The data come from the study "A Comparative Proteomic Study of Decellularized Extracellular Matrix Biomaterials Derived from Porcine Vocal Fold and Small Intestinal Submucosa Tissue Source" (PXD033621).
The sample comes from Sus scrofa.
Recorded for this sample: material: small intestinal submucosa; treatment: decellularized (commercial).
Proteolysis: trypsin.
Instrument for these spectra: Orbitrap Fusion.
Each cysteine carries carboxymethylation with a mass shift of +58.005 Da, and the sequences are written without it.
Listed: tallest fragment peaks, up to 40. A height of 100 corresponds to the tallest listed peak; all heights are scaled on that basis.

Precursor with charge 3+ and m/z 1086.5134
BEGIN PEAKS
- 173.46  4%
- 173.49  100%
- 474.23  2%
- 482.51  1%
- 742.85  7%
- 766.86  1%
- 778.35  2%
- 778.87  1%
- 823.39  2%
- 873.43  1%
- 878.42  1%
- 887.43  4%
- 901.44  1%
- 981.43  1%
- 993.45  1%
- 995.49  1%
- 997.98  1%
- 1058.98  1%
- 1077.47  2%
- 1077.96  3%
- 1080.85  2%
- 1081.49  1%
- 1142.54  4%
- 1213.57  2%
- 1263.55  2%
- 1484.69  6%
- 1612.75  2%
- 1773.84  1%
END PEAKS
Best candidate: GPSGPP[Oxidation]GPDGNKGEP[Oxidation]GVLGAP[Oxidation]GTAGPSGP[Oxidation]SGLP[Oxidation]GER
Match confidence: 0.30
Runners-up: another sequence or form - 0.70
Fragment ions: 474.23 y4, 901.44 y9, 1142.54 y12, 1213.57 y13, 1484.69 y16, 742.85 y16^2+, 1612.75 y18, 997.98 y22^2+, 1263.55 b14, 766.86 b17^2+, 823.39 b18^2+, 1773.84 b20, 887.43 b20^2+, 878.42 b20-18^2+, 1080.85 parent-17^3+